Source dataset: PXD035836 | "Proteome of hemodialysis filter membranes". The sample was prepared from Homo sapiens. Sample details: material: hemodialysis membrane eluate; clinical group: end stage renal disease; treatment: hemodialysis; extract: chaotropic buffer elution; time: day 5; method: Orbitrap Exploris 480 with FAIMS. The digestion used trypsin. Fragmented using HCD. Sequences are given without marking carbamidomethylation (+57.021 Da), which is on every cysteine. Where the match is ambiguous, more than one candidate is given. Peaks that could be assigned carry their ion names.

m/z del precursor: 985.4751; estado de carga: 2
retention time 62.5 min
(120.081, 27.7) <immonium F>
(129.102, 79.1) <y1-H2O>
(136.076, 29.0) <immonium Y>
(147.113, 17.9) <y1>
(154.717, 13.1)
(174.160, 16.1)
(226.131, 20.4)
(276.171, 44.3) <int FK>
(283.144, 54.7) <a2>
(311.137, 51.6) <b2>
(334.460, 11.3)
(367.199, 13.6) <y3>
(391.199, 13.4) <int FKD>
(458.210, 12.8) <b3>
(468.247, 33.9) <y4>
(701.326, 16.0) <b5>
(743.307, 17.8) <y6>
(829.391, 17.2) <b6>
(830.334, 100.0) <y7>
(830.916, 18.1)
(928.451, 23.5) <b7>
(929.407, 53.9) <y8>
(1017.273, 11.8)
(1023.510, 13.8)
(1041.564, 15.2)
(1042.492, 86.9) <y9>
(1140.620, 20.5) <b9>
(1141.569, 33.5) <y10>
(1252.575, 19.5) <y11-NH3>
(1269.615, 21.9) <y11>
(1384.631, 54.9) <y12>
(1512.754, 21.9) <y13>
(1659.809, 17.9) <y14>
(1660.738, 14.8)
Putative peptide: YFFKDQVLVSCDTGYK
Certainty: 99%
Modifications: only the fixed ones
Calculated monoisotopic mass: 1968.9292 Da
Error: +3.3 ppm
Matched intensity: 87%
Bonds covered: 12 of 15
From protein: Mannan-binding lectin serine protease 1 (MASP1, P48740)
Stretches of unproven order: Y1-F2, C11-D12, G14-Y15